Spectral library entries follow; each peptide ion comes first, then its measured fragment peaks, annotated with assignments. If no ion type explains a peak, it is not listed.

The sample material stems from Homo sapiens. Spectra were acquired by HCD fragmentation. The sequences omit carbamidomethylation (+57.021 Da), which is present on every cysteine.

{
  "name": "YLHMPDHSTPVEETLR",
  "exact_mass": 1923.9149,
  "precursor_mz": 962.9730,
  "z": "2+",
  "data": {"110.072": [420, "imm(H)"],"136.076": [87, "imm(Y)"],"158.094": [14, "y1-17"],"175.120": [118, "y1"],"241.113": [45, "internal HM-28"],"251.152": [27, "internal LH"],"269.108": [213, "internal HM"],"288.205": [24, "y2"],"382.194": [14, "internal LHM"],"389.253": [40, "y3"],"396.204": [144, "b3-18"],"414.215": [999, "b3"],"481.191": [25, "internal HMPD"],"517.261": [109, "a4"],"518.294": [55, "y4"],"545.256": [209, "b4"],"584.810": [15, "y10(2+)"],"647.337": [13, "y5"],"681.841": [25, "y12-18(2+)"],"690.848": [65, "y12(2+)"],"691.345": [84, "y12(2+) iso1"],"747.863": [15, "y13-17(2+)"],"756.364": [63, "y13(2+)"],"756.865": [75, "y13(2+) iso1"],"816.387": [24, "y14-17(2+)"],"824.891": [123, "y14(2+)"],"825.396": [200, "y14(2+) iso1"],"843.456": [103, "y7"],"894.409": [13, "b7"],"944.513": [64, "y8"],"953.970": [14, "precursor-18(2+)"],"954.459": [63, "precursor-17(2+)"],"1031.543": [85, "y9"],"1168.603": [178, "y10"],"1363.673": [33, "y12-17"],"1380.681": [413, "y12"],"1381.684": [532, "y12 iso1"],"1511.716": [38, "y13"],"1512.715": [64, "y13 iso1"]}
}
Chance of being right: 99%

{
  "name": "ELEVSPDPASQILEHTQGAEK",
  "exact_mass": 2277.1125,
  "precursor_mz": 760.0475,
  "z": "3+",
  "data": {"129.066": [63, "internal GA"],"129.103": [47, "y1-18"],"147.113": [39, "y1"],"185.093": [47, "internal SP"],"186.088": [43, "internal QG"],"187.108": [169, "internal VS"],"201.124": [78, "internal EV-28"],"211.108": [61, "internal EV-18"],"213.088": [147, "internal PD"],"215.140": [667, "a2"],"225.124": [603, "b2-18"],"229.119": [182, "internal EV"],"243.135": [372, "b2"],"276.156": [56, "y2"],"298.141": [211, "internal EVS-18"],"300.121": [53, "internal SPD"],"316.153": [65, "internal EVS"],"342.204": [42, "internal LEV"],"354.167": [873, "b3-18"],"372.178": [407, "b3"],"381.177": [43, "internal PDPA"],"384.189": [40, "internal PASQ"],"404.216": [120, "y4"],"443.253": [52, "a4"],"453.236": [283, "b4-18"],"471.246": [64, "b4"],"497.274": [46, "internal PASQI"],"532.273": [51, "y5"],"540.268": [473, "b5-18"],"558.281": [99, "b5"],"633.320": [80, "y6"],"754.891": [528, "y14(2+)"],"770.381": [184, "y7"],"812.408": [63, "y15(2+)"],"860.931": [999, "y16(2+)"],"895.442": [48, "y17-18(2+)"],"899.425": [131, "y8"],"904.449": [830, "y17(2+)"],"953.983": [205, "y18(2+)"],"954.484": [297, "y18(2+) iso1"],"1009.506": [54, "y19-18(2+)"],"1010.001": [106, "y19-18(2+) iso1"],"1012.509": [167, "y9"],"1018.506": [100, "y19(2+)"],"1019.006": [164, "y19(2+) iso1"],"1125.596": [78, "y10"],"1340.690": [45, "y12"],"1341.691": [50, "y12 iso1"]}
}
Chance of being right: 99%

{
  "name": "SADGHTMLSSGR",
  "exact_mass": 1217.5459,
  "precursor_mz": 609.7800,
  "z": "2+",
  "data": {"86.097": [239, "imm(L/I)"],"110.072": [619, "imm(H)"],"131.081": [245, "a2"],"158.092": [101, "y1-17"],"159.077": [187, "b2"],"175.119": [398, "y1"],"195.088": [172, "internal GH"],"406.205": [316, "y4"],"435.715": [186, "y8-18(2+)"],"440.190": [331, "a5"],"444.720": [204, "y8(2+)"],"464.228": [153, "y9-18(2+)"],"468.183": [219, "b5"],"473.236": [105, "y9(2+)"],"519.289": [309, "y5"],"521.740": [126, "y10-18(2+)"],"530.744": [168, "y10(2+)"],"600.782": [606, "precursor-18(2+)"],"650.331": [529, "y6"],"751.377": [999, "y7"],"888.429": [114, "y8"],"945.457": [129, "y9"]}
}
Chance of being right: 99%

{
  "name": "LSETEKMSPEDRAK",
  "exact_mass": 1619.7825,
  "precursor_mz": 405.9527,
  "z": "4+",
  "data": {"102.055": [83, "imm(E)"],"104.052": [119, "imm(M)"],"129.102": [553, "y1-18"],"147.113": [51, "y1"],"173.128": [145, "a2"],"185.093": [42, "internal SP"],"187.628": [63, "y3(2+)"],"189.086": [952, "internal SE-28"],"201.123": [76, "b2"],"203.102": [75, "internal ET-28"],"213.086": [54, "internal ET-18"],"217.081": [657, "internal SE"],"231.096": [69, "internal ET"],"245.141": [111, "y4(2+)"],"318.129": [41, "internal SET"],"349.182": [35, "y6-18(2+)"],"358.189": [557, "y6(2+)"],"374.253": [66, "y3"],"401.704": [177, "y7(2+)"],"431.214": [169, "b4"],"467.228": [68, "y8(2+)"],"474.226": [80, "y12(3+)"],"489.277": [229, "y4"],"490.232": [104, "internal TEKM"],"503.238": [360, "y13(3+)"],"522.755": [43, "y9-17(2+)"],"531.272": [300, "y9(2+)"],"586.786": [71, "y10-18(2+)"],"595.794": [195, "y10(2+)"],"600.309": [52, "y5-18"],"618.319": [272, "y5"],"637.313": [102, "y11-18(2+)"],"646.316": [999, "y11(2+)"],"697.362": [52, "y6-18"],"701.836": [114, "y12-18(2+)"],"710.839": [124, "y12(2+)"],"715.369": [724, "y6"],"784.389": [47, "y7-18"],"802.403": [389, "y7"],"933.439": [272, "y8"],"1061.543": [45, "y9"]}
}
Chance of being right: 99%

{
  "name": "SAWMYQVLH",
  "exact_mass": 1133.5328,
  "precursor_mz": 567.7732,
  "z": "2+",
  "data": {"110.071": [157, "imm(H)"],"131.081": [213, "a2"],"136.076": [141, "imm(Y)"],"156.077": [378, "y1"],"159.077": [101, "b2"],"159.091": [999, "imm(W)"],"228.135": [15, "internal QV"],"251.149": [60, "y2-18"],"267.115": [45, "internal MY-28"],"269.160": [226, "y2"],"290.131": [128, "internal WM-28"],"292.129": [156, "internal YQ"],"295.109": [17, "internal MY"],"318.127": [41, "internal WM"],"345.155": [201, "b3"],"368.228": [107, "y3"],"391.198": [188, "internal YQV"],"423.168": [114, "internal MYQ"],"478.277": [61, "y4-18"],"479.262": [112, "y4-17"],"480.223": [55, "y7-17(2+)"],"496.286": [58, "y4"],"504.280": [63, "internal YQVL"],"522.237": [86, "internal MYQV"],"659.351": [300, "y5"],"790.391": [172, "y6"],"976.474": [19, "y7"]}
}
Chance of being right: 99%